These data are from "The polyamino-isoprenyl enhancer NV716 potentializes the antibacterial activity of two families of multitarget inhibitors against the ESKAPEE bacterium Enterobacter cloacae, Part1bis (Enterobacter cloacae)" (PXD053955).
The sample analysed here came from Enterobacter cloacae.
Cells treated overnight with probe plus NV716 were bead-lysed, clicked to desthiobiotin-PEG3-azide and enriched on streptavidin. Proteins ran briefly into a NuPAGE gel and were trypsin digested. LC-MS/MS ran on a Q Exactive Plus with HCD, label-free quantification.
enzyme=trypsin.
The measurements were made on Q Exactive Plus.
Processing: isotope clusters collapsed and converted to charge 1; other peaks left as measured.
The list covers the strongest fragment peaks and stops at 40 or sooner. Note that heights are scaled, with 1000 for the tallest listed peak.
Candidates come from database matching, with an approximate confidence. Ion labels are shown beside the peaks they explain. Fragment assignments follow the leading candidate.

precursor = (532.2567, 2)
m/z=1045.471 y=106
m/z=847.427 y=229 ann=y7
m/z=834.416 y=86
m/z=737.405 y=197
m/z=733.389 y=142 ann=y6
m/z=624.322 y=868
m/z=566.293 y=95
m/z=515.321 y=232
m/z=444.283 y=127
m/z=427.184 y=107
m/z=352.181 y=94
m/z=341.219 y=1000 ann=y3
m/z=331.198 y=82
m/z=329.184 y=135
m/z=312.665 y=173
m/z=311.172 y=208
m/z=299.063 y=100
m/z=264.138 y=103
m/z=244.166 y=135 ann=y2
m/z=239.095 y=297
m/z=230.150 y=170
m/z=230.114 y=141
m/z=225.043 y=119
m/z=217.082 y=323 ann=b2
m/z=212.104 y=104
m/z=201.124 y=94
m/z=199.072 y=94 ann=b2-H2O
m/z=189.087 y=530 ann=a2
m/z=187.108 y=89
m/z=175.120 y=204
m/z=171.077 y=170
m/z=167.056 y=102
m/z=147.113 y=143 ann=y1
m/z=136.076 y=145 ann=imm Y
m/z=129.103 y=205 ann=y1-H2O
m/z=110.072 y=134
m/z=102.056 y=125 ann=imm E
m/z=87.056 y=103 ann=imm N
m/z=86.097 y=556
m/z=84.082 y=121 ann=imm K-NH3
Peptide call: SENTYQPPK, probability 0.99
Modifications: none | Elemental formula: C46H70N12O17 | Monoisotopic mass: 1062.4982 Da | Bonds covered: 5 of 8 | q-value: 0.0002 | Protein match: Glutathione-dependent disulfide-bond oxidoreductase (yghU, A0A7H8UD19) | Protein positions: 2-10 | Residues whose order the peaks leave open: S1-E2, T4-Q6